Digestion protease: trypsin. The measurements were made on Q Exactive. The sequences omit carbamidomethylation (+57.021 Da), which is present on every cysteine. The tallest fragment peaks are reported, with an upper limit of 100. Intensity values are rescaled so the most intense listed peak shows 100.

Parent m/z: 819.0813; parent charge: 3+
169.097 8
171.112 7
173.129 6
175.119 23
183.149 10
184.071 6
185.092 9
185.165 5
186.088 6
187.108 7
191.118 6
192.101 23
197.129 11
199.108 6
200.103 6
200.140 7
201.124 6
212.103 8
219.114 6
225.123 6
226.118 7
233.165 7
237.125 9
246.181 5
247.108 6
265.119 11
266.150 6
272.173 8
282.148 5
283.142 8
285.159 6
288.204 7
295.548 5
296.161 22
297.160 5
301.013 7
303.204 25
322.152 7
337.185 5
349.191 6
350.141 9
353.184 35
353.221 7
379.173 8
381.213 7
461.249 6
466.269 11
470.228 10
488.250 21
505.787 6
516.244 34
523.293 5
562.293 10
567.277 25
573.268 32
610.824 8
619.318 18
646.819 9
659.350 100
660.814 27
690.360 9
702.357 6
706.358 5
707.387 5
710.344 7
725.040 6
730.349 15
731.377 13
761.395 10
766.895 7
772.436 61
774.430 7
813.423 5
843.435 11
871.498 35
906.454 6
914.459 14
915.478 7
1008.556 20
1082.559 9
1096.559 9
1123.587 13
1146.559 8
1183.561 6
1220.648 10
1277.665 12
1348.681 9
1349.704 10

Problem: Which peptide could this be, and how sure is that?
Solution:
* YTPPSVADYIAGPN[Deamidated]HVLPTGGTAR - confident, 98%

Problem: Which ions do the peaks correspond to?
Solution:
y1: 175.119
internal-AGP: 226.118
a2: 237.125
b2-H2O: 247.108
b2: 265.119
internal-TPP: 296.161
internal-PPSV: 381.213
y5: 461.249
internal-PSVAD: 470.228
y6: 562.293
internal-PPSVAD: 567.277
y12++: 610.824
y7: 659.350
y8: 772.436
y9: 871.498
y10: 1008.556
y11: 1123.587
y12: 1220.648
y13: 1277.665
y14: 1348.681

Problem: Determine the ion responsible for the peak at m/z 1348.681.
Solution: mz=1348.681; ion=y14; description=the last 14 residues (AGPNHVLPTGGTAR), charge 1+

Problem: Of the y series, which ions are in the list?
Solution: y1, y5, y6, y7, y8, y9, y10, y11, y12, y13 and y14.

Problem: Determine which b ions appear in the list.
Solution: b2.